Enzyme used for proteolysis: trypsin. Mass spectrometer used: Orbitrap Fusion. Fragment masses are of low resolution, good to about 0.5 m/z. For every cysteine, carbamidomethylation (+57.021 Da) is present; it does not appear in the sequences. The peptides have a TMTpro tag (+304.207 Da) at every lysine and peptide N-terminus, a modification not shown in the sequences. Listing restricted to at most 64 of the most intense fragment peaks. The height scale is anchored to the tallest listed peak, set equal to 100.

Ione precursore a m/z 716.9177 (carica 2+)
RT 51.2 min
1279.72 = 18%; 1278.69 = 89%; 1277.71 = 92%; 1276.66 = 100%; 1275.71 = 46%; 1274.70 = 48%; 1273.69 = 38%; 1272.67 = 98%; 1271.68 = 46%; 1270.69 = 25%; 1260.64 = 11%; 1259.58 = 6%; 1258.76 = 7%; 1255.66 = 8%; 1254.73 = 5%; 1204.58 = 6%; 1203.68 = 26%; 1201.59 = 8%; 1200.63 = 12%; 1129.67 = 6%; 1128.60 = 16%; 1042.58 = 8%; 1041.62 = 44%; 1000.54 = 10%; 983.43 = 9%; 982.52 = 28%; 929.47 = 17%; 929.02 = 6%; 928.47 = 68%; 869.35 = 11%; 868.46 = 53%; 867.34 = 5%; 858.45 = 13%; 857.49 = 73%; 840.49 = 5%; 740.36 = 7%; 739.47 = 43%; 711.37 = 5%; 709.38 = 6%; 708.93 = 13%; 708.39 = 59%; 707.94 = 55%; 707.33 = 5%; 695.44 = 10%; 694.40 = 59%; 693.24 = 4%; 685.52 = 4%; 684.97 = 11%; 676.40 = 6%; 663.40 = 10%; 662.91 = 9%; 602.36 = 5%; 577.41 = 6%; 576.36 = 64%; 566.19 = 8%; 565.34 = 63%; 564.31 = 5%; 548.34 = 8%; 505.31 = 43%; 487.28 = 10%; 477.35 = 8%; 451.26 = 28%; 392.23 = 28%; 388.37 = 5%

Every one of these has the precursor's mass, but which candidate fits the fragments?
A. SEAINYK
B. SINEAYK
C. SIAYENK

Candidate C, SIAYENK. The counts of b and y ions that match are 4 for A, 7 for B and 12 for C.

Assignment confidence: 99%
Annotation: 857.49 y4, 928.47 y5, 576.36 b3, 565.34 y2, 708.39 precursor-H2O++, 694.40 y3, 868.46 b5, 1041.62 y6, 505.31 b2, 739.47 b4, 982.52 b6, 392.23 b1, 451.26 y1, 858.45 y4 isotope, 869.35 b5 isotope, 695.44 y3 isotope, 487.28 b2-H2O, 983.43 b6 isotope, 566.19 y2 isotope, 477.35 a2, 1042.58 y6 isotope, 740.36 b4 isotope, 676.40 y3-H2O, 577.41 b3 isotope, 711.37 a4